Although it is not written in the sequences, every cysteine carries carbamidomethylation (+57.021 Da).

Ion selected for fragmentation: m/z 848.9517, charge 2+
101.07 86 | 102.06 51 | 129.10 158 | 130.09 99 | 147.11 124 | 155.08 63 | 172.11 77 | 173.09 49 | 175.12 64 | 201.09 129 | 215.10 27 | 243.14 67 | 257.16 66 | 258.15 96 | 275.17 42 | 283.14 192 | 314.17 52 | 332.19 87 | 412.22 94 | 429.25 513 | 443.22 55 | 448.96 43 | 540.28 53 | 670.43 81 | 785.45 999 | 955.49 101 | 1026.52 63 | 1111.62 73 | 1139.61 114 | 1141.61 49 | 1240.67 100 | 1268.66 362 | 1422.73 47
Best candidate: AELEIQRDALEPGQK (secure, 99%)
Chemical formula: C72H121N21O26 | Calculated mass: 1695.8792 Da | Mass error: +5.7 ppm | Bonds covered: 11 of 14 | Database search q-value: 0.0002 | Source protein: Adenine phosphoribosyltransferase (APRT, F6RHD5) | Residues: 112-126 | Protein's organism: Equus caballus
Annotated peaks: 147.11 -> y1 | 275.17 -> y2 | 332.19 -> y3 | 429.25 -> y4 | 1141.61 -> y10 | 201.09 -> b2 | 314.17 -> b3 | 443.22 -> b4 | 955.49 -> b8 | 1026.52 -> b9 | 1139.61 -> b10 | 1268.66 -> b11 | 1422.73 -> b13 | 129.10 -> y1-H2O | 130.09 -> y1-NH3 | 257.16 -> y2-H2O | 258.15 -> y2-NH3 | 412.22 -> y4-NH3 | 540.28 -> y5-H2O | 173.09 -> a2 | 1111.62 -> a10 | 1240.67 -> a11 | 155.08 -> internal-PG | 243.14 -> internal-EL | 283.14 -> internal-PGQ | 101.07 -> imm Q | 102.06 -> imm E

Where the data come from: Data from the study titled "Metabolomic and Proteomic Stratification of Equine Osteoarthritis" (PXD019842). Source species: Equus caballus. Experimental condition: material: synovial fluid; extract: ProteoMiner depleted. Enzyme: trypsin. Tandem mass spectra were obtained on Q Exactive.